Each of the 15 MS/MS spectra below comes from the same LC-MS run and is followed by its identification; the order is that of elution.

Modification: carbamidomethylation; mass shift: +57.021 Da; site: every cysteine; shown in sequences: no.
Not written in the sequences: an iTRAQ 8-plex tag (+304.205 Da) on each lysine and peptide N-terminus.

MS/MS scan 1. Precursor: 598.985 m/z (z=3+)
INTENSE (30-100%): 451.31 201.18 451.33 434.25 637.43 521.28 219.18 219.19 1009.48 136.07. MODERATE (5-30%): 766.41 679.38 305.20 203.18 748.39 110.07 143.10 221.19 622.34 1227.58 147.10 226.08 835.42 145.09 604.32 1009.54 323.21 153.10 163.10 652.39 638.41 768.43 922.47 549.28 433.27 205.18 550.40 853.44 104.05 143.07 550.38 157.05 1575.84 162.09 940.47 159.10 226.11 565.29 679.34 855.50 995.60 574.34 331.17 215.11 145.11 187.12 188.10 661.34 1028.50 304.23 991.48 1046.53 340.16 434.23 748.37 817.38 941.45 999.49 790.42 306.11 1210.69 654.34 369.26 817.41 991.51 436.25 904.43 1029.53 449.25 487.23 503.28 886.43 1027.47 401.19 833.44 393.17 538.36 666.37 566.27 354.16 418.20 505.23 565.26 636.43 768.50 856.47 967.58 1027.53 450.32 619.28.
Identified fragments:
451.31  y(1) +K
550.38  y(2) +V
637.43  y(3) +S
855.50  y(5) +SM
434.25  b(1) +E
521.28  b(2) +S
622.34  b(3) +T
679.34  b(4) +G
1027.47  b(8)
503.28  b(2)-H2O
604.32  b(3)-H2O
661.34  b(4)-H2O
748.37  b(5)-H2O
835.42  b(6)-H2O
1009.48  b(8)-H2O
999.49  a(8)
306.11  int(SSM)
Best candidate: ESTGSSSSMSVK
Conf.: 99%
Bond coverage: 9 of 11

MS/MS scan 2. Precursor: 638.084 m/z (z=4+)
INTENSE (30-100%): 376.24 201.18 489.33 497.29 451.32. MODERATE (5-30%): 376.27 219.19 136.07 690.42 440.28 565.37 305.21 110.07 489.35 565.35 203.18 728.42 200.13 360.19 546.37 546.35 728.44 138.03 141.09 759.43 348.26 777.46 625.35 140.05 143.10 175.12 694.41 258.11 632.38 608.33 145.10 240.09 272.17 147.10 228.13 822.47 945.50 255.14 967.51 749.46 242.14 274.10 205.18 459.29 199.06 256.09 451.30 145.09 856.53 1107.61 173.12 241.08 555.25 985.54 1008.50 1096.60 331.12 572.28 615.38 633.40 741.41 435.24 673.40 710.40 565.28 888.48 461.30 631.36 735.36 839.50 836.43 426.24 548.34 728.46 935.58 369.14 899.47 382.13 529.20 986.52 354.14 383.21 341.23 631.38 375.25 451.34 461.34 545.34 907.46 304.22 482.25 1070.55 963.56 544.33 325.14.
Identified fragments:
451.32  y(1) +K
565.37  y(2) +N
728.42  y(3) +Y
985.54  y(5) +EQ
376.24  b(1) +A
489.33  b(2) +I
546.35  b(3) +G
633.40  b(4) +S
548.34  y(2)-NH3
967.51  y(5)-H2O
615.38  b(4)-H2O
759.43  b(6)-H2O
888.48  b(7)-H2O
945.50  b(8)-H2O
348.26  a(1)
461.34  a(2)
240.09  int(EGA-H2O)
256.09  int(GSE-H2O)
258.11  int(EGA)
274.10  int(GSE)
331.12  int(GSEG)
Best candidate: AIGSGSEGADSSLQEQYNK
Conf.: 90%
Bond coverage: 8 of 18

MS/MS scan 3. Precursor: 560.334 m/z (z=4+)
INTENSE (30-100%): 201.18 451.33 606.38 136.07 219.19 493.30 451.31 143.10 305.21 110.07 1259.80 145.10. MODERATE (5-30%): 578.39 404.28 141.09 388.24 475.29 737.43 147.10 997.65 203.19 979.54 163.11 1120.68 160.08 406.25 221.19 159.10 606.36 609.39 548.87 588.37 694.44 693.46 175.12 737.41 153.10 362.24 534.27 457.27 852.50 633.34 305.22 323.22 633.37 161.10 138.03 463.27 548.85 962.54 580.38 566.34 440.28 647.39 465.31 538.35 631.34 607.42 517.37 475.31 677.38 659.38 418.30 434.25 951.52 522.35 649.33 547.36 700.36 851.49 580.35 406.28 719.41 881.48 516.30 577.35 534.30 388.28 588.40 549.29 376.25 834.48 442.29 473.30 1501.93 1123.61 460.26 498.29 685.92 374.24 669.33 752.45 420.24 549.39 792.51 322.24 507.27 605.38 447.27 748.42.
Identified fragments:
548.87  y(4)^2
1259.80  y(5) +Y
694.44  y(6)^2 +Q
493.30  b(2) +TS
606.38  b(3) +L
685.92  y(6)-NH3^2
475.29  b(2)-H2O
588.37  b(3)-H2O
719.41  b(4)-H2O
465.31  a(2)
578.39  a(3)
Best candidate: TSLMNQYVNKK
Conf.: 99%
Bond coverage: 5 of 10

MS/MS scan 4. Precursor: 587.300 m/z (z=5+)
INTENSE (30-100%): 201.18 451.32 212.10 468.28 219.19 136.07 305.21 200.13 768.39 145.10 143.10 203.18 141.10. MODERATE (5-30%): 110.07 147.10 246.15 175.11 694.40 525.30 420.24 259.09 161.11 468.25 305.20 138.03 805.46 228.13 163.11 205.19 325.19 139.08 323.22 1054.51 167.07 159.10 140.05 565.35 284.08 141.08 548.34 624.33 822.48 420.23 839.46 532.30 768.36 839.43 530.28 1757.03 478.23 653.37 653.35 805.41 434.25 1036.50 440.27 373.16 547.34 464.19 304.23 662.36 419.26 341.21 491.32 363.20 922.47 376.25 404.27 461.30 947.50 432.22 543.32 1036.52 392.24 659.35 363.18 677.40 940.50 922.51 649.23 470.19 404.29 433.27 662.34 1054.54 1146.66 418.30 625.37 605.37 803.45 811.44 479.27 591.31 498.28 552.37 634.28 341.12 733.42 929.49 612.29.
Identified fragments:
451.32  y(1) +K
565.35  y(2) +N
694.40  y(3) +E
822.48  y(4) +Q
1146.66  y(7) +PNI
468.28  b(1) +Y
525.30  b(2) +G
653.37  b(3) +Q
768.39  b(4) +D
839.43  b(5) +A
1054.51  b(7) +TN
548.34  y(2)-NH3
805.46  y(4)-NH3
922.47  b(6)-H2O
1036.50  b(7)-H2O
440.27  a(1)
625.37  a(3)
Best candidate: YGQDATNVGDEGGFAPNIQENK
Conf.: 99%
Bond coverage: 11 of 21

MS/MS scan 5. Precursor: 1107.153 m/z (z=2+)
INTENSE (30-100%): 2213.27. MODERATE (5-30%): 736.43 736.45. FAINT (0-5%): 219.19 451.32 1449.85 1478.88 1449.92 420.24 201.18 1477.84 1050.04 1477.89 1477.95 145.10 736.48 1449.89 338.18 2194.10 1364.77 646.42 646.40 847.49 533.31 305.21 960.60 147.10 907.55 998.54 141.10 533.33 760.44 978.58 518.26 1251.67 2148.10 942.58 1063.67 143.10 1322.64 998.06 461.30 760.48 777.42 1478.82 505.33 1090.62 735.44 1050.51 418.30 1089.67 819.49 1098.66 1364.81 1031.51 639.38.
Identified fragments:
451.32  y(1) +K
639.38  y(3) +GM
736.43  y(4) +P
1063.67  y(7) +TLI
461.30  b(1) +R
1251.67  b(9)
1364.77  b(10) +L
1477.84  b(11) +I
760.48  b(4)-H2O
1449.85  a(11)
2213.27  p
Best candidate: RFGLEGGETLIPGMK
Conf.: 90%
Bond coverage: 7 of 14

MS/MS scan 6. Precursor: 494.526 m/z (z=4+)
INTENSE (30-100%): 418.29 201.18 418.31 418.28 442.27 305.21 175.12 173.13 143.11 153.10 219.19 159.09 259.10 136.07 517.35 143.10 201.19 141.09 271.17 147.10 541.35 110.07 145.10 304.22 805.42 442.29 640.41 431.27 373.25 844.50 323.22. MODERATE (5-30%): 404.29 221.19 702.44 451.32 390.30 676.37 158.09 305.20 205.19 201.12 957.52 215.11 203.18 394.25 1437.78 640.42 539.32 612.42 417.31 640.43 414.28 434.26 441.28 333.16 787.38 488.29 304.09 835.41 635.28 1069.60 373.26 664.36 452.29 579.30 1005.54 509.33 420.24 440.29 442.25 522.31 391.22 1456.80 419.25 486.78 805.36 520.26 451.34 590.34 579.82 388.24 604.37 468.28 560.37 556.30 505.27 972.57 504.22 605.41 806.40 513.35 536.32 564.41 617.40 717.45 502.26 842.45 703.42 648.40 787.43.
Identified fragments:
373.26  y(3) +VVR
488.29  y(4) +D
502.26  y(9)^2
442.27  b(1) +H
541.35  b(2) +V
640.41  b(3) +V
394.25  b(4)^2 +F
844.50  b(5) +G
972.57  b(6) +Q
486.78  b(6)^2
536.32  b(7)^2 +V
787.38  y(7)-H2O
842.45  b(13)-H2O^2
414.28  a(1)
513.35  a(2)
612.42  a(3)
305.21  tag ion
Best candidate: HVVFGQVVEGMDVVR
Conf.: 90%
Bond coverage: 9 of 14
Source protein: Peptidyl-prolyl cis-trans isomerase (Ahy_A09g041385, A0A445BCL3)
Position in protein: 133-147
Species: Arachis hypogaea

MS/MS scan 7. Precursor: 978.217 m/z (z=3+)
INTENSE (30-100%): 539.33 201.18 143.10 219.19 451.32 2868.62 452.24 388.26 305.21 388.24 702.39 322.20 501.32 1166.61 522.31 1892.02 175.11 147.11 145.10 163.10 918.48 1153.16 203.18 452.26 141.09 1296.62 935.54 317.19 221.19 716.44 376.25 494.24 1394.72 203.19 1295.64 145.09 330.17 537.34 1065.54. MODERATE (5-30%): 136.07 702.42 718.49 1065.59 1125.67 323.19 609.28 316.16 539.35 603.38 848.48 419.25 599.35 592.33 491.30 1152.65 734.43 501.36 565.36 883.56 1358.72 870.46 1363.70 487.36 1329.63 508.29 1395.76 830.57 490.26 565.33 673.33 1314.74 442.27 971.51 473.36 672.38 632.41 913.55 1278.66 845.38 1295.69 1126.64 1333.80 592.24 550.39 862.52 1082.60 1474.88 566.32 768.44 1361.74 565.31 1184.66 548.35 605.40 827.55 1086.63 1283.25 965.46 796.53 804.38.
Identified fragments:
442.27  y(4)
539.33  y(5) +P
702.39  y(6) +Y
918.48  y(8) +SE
1065.54  y(9) +F
1166.61  y(10) +T
1295.64  y(11) +E
1394.72  y(12) +V
452.24  b(1) +M[+15.9949]
565.33  b(2) +I
522.31  y(5)-NH3
1474.88  b(8)-CH4SO
537.34  a(2)
305.21  tag ion
Best candidate: M[+15.9949]IPTKPM[+15.9949]VVETFSEYPPLGR
Conf.: 99%
Bond coverage: 10 of 19

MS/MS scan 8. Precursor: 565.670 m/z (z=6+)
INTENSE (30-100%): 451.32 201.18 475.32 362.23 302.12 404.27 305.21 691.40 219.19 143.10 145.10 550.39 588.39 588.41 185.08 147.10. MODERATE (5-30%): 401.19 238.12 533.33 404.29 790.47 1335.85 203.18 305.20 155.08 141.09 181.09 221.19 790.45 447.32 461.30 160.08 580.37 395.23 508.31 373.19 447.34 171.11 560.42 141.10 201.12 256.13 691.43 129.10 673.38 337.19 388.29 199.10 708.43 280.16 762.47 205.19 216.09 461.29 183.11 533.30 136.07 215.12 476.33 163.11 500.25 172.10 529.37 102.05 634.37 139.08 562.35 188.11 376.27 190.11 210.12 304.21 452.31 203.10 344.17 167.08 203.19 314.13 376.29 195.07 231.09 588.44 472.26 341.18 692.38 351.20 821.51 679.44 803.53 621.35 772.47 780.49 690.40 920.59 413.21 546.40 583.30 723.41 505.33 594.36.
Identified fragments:
451.32  y(1) +K
550.39  y(2) +V
679.44  y(3) +E
780.49  y(4) +T
404.27  b(1) +V
533.33  b(2) +E
634.37  b(3) +T
691.40  b(4) +G
790.47  b(5) +V
1335.85  b(7) +LK
762.47  y(4)-H2O
673.38  b(4)-H2O
772.47  b(5)-H2O
708.43  b(8)-NH3^2
376.29  a(1)
505.33  a(2)
401.19  int(PGM[+15.9949]V)
500.25  int(PGM[+15.9949]VV)
Best candidate: VETGVLKPGM[+15.9949]VVTFGPTGLTTEVK
Conf.: 85%
Alternatives: something unlisted (15%)
Bond coverage: 10 of 23

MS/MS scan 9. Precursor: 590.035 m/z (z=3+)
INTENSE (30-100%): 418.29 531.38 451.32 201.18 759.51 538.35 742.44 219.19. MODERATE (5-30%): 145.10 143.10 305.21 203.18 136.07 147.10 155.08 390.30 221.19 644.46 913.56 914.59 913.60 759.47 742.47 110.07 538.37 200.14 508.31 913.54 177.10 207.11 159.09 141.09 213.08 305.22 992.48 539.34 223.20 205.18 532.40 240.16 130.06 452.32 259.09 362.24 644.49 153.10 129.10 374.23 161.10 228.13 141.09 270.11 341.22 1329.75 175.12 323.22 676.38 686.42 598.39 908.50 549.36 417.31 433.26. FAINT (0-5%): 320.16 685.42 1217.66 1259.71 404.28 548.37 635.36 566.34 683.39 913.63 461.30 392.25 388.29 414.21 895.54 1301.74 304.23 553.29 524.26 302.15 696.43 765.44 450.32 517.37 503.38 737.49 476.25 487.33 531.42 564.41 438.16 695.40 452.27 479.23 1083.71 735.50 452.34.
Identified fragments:
451.32  y(1) +K
538.35  y(2) +S
685.42  y(3) +F
742.44  y(4) +G
418.29  b(1) +I
531.38  b(2) +I
644.46  b(3) +I
913.56  b(6) +DPG
895.54  b(6)-H2O
390.30  a(1)
503.38  a(2)
Best candidate: IIIDPGIGFSK
Conf.: 99%
Bond coverage: 8 of 10

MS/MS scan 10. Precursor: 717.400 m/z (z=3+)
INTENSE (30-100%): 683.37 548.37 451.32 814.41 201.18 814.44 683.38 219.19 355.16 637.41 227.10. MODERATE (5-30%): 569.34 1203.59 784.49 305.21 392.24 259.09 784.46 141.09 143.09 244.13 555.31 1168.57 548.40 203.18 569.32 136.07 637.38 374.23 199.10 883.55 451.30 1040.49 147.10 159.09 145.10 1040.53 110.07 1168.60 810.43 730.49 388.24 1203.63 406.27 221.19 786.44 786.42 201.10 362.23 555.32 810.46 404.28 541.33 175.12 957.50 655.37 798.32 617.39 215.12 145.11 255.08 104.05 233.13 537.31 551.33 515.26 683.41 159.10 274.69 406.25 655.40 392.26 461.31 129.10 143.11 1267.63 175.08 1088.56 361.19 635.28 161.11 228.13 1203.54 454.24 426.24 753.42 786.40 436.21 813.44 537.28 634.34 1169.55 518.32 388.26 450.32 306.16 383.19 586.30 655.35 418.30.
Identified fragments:
451.32  y(1) +K
637.41  y(2) +W
784.46  y(3) +F
883.55  y(4) +V
392.24  b(1) +S
555.31  b(2) +Y
683.37  b(3) +Q
814.41  b(4) +M
1040.49  b(6) +PE
1168.57  b(7) +Q
1267.63  b(8) +V
655.37  a(3)
355.16  int(PEQ)
Best candidate: SYQMPEQVVFWK
Conf.: 99%
Bond coverage: 10 of 11

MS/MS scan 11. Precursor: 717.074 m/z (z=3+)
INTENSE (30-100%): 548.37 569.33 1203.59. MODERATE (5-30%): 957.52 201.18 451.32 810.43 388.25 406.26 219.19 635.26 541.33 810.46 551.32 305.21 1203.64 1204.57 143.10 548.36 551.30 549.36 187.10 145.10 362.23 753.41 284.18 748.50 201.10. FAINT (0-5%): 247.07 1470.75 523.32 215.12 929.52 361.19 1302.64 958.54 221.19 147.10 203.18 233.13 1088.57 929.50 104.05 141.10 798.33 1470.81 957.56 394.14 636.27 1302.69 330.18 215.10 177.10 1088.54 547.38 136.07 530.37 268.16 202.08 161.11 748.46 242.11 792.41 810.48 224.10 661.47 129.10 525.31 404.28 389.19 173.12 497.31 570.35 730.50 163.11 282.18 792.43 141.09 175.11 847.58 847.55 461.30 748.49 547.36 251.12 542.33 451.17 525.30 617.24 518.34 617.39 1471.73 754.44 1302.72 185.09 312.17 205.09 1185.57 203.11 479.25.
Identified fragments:
451.32  y(1) +K
548.37  y(2) +P
748.49  y(4) +SI
847.55  y(5) +V
406.26  b(1) +T
569.33  b(2) +Y
753.41  b(4) +PS
810.43  b(5) +G
957.52  b(6) +F
1088.54  b(7) +M
1302.64  b(9) +DV
551.32  b(2)-H2O
792.41  b(5)-H2O
1185.57  b(8)-H2O
1470.75  b(11)-H2O
541.33  a(2)
929.50  a(6)
389.19  int(PSGF)
Best candidate: TYPSGFMDVVSIPK
Conf.: 99%
Bond coverage: 10 of 13
Source protein: 40S ribosomal protein S4 (Ahy_B09g098635, A0A444XRT3)
Position in protein: 81-94
Species: Arachis hypogaea

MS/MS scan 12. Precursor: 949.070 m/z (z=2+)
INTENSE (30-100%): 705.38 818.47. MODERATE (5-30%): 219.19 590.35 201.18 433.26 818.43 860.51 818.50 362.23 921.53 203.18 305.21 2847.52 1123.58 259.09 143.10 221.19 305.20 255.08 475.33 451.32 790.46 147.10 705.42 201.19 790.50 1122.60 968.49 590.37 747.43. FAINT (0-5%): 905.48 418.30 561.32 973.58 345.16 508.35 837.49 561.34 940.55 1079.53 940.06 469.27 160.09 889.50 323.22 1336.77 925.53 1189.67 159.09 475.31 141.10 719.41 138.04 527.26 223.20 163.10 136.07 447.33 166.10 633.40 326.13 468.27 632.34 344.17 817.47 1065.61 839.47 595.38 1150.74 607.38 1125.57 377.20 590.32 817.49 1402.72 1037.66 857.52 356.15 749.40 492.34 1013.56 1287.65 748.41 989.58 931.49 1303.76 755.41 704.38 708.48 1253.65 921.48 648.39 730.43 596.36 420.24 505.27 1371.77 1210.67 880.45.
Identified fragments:
451.32  y(1) +K
508.35  y(2) +G
595.38  y(3) +S
837.49  y(5) +EL
1336.77  y(9)
433.26  b(1) +Q
973.58  b(5)
1189.67  b(7) +SE
1371.77  b(9)-H2O
719.41  a(3)
940.06  p-H2O^2
940.55  p-NH3^2
305.21  tag ion
Best candidate: QQWLLSELSGK
Conf.: 90%
Bond coverage: 8 of 10

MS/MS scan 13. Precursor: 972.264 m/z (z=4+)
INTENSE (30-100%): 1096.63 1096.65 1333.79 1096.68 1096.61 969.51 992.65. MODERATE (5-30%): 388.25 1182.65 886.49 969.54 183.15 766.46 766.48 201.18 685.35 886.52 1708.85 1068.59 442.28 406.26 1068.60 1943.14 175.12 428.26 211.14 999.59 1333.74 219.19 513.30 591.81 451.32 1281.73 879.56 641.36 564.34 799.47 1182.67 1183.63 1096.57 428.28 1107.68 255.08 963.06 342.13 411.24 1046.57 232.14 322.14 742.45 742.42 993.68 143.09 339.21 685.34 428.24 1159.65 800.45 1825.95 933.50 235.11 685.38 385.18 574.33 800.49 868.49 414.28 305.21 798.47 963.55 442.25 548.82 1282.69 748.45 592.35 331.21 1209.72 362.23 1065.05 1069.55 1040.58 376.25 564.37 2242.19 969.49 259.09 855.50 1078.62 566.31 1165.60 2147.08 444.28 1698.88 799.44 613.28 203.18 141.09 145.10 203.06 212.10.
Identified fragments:
175.12  y(1) +R
232.14  y(2) +G
331.21  y(3) +V
742.42  y(7)
799.44  y(8) +G
886.49  y(9) +S
1096.61  y(11) +PL
1209.72  y(12) +I
442.28  b(1) +H
513.30  b(2) +A
685.35  b(4) +GD
428.24  b(6)^2 +LG
969.51  b(7) +N
1068.59  b(8) +V
591.81  b(9)^2 +N
1165.60  b(9)-NH3
1708.85  b(15)-H2O
414.28  a(1)
1040.58  a(8)
305.21  tag ion
Best candidate: HAGDLGNVNVGDDGTVSFSISDSQIPLSGPNSIVGR
Conf.: 90%
Bond coverage: 15 of 35

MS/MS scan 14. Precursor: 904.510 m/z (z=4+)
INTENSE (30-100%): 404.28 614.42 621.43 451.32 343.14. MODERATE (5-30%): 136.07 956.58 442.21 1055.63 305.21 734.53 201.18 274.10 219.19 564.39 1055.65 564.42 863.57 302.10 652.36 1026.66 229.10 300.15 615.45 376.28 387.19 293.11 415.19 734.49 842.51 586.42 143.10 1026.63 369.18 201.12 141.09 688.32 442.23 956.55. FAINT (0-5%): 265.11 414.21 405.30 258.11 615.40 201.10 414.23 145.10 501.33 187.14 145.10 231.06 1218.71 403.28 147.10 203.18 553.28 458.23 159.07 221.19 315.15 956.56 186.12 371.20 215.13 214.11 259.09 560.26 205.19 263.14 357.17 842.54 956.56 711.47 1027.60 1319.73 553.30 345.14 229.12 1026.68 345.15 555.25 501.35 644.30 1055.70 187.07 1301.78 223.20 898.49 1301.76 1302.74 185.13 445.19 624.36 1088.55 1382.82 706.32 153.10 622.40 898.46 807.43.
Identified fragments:
451.32  y(1) +K
564.39  y(2) +I
621.43  y(3) +G
734.49  y(4) +I
1026.63  y(6) +YE
404.28  b(1) +V
501.33  b(2) +P
614.42  b(3) +I
711.47  b(4) +P
842.51  b(5) +M
956.56  b(6) +N
1055.63  b(7) +V
1319.73  b(9) +YT
376.28  a(1)
586.42  a(3)
229.12  int(ID)
231.06  int(DD)
263.14  int(VY)
274.10  int(SAD)
293.11  int(YE)
300.15  int(DAL)
343.14  int(PMN)
371.20  int(ADIA)
387.19  int(DALS)
442.21  int(PMNV)
553.28  int(PIPMN)
706.32  int(PMNVYT)
Best candidate: VPIPMNVYTIDDALSADIAADVYEIGIK
Conf.: 90%
Bond coverage: 13 of 27

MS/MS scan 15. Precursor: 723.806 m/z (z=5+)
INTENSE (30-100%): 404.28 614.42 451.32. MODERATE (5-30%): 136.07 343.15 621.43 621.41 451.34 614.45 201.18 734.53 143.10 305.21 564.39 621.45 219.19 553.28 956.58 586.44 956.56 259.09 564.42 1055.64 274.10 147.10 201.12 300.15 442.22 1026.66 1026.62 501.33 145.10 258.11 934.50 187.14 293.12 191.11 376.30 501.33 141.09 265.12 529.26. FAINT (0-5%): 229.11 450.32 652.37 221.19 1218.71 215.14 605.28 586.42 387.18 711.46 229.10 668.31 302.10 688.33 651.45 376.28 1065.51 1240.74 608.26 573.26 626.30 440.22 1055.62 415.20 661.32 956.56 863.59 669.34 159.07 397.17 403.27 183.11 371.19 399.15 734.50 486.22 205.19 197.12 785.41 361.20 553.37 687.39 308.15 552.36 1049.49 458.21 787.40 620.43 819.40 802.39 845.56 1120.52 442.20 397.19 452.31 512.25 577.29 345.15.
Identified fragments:
451.32  y(1) +K
564.39  y(2) +I
621.43  y(3) +G
734.50  y(4) +I
1026.62  y(6) +YE
404.28  b(1) +V
501.33  b(2) +P
614.42  b(3) +I
711.46  b(4) +P
956.56  b(6) +MN
1055.62  b(7) +V
586.42  a(3)
274.10  int(SAD)
300.15  int(DAL)
302.10  int(DDA)
371.19  int(ADIA)
387.18  int(DALS)
553.28  int(PIPMN)
305.21  tag ion
Best candidate: VPIPMNVYTIDDALSADIAADVYEIGIK
Conf.: 90%
Bond coverage: 11 of 27

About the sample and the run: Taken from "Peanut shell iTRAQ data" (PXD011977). The sample comes from Arachis hypogaea. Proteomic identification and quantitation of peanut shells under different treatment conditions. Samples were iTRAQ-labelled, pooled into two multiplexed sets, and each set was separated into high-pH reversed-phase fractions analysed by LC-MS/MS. Experimental condition: run type: fraction series; material: shell; extract: high-pH reversed-phase peptide fraction; itraq channels: mixed treatment conditions. Peptides were generated by digestion with trypsin. Acquisition instrument: TripleTOF 5600.